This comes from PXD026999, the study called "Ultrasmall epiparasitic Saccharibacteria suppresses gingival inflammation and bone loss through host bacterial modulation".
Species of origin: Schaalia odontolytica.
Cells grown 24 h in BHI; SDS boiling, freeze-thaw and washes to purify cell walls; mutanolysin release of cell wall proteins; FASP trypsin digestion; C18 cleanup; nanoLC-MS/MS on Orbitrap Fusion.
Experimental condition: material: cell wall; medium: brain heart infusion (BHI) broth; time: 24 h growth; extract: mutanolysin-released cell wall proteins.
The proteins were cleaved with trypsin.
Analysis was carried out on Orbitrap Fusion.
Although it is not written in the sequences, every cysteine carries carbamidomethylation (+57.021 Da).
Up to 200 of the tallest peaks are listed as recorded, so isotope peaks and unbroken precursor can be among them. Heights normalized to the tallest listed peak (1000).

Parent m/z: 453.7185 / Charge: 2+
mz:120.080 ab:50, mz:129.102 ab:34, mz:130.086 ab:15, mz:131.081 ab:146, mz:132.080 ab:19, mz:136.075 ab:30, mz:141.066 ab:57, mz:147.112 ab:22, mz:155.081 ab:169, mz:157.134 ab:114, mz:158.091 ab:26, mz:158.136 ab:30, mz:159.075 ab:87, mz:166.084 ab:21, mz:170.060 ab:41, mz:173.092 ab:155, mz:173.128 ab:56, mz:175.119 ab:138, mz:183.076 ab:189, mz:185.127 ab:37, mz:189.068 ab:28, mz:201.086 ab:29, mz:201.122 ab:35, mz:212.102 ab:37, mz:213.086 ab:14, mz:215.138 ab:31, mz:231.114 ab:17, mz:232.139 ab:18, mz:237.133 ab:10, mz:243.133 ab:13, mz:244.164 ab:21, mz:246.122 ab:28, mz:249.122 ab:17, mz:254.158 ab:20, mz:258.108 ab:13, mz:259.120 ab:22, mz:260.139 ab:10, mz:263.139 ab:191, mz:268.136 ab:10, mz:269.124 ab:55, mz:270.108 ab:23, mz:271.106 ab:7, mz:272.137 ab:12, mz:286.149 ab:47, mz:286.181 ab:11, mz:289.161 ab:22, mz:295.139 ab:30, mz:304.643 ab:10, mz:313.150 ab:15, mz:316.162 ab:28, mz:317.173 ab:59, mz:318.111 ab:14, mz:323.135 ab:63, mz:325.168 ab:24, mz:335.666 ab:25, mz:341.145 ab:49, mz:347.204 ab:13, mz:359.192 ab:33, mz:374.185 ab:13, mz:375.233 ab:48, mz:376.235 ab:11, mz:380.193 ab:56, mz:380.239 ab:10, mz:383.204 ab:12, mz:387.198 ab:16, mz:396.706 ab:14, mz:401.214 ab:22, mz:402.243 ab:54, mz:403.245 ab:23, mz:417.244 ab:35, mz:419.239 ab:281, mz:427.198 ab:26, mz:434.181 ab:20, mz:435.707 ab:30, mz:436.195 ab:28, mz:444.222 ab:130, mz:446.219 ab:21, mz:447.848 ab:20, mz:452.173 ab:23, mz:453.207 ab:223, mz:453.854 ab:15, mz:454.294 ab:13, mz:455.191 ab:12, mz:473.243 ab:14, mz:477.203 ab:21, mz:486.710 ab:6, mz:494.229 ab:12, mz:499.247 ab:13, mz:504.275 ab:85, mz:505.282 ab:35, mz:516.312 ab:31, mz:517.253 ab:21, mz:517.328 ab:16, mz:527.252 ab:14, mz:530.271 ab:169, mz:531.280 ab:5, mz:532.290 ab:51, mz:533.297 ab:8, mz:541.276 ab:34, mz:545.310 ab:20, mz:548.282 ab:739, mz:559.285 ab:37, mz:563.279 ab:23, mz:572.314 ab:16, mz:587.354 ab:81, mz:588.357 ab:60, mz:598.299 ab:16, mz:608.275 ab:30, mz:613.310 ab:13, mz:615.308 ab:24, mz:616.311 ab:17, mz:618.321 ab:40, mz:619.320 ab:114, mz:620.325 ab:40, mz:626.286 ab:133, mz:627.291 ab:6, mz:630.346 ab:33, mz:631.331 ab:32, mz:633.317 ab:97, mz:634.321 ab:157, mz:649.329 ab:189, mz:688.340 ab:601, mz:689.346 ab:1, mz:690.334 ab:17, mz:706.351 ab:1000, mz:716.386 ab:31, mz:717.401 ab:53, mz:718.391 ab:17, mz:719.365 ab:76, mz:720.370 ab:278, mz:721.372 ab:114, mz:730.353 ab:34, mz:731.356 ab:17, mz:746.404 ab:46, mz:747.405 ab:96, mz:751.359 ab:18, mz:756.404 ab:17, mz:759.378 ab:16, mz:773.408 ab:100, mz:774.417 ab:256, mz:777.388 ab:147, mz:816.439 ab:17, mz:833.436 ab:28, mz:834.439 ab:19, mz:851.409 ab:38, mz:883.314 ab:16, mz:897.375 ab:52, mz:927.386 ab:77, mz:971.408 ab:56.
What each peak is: 166.084 = y1 +F | 263.139 = y2 +P | 419.239 = y3 +R | 548.282 = y4 +E | 649.329 = y5 +T | 325.168 = y5^2+ | 706.351 = y6 +G | 777.388 = y7 +A | 201.086 = b2 +EA | 258.108 = b3 +G | 530.271 = y4-H2O | 316.162 = y5-H2O^2+ | 688.340 = y6-H2O | 759.378 = y7-H2O | 380.193 = y7-H2O^2+ | 183.076 = b2-H2O | 341.145 = b4-H2O | 626.286 = b6-H2O | 173.092 = a2 | 131.081 = internal GT-CO | 141.066 = internal GT-H2O | 159.075 = internal GT | 286.149 = internal ER | 383.204 = internal ERP | 387.198 = internal TER | 444.222 = internal GTER | 120.080 = F immonium | 627.291 = b6-H2O M+1 | 689.346 = y6-H2O M+1
Suggested sequence: EAGTERPF
Posterior probability: 0.99
PTMs: none; Theoretical neutral mass: 905.4243 Da; Intensity explained: 49%; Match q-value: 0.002; Neutral mass: 905.422 Da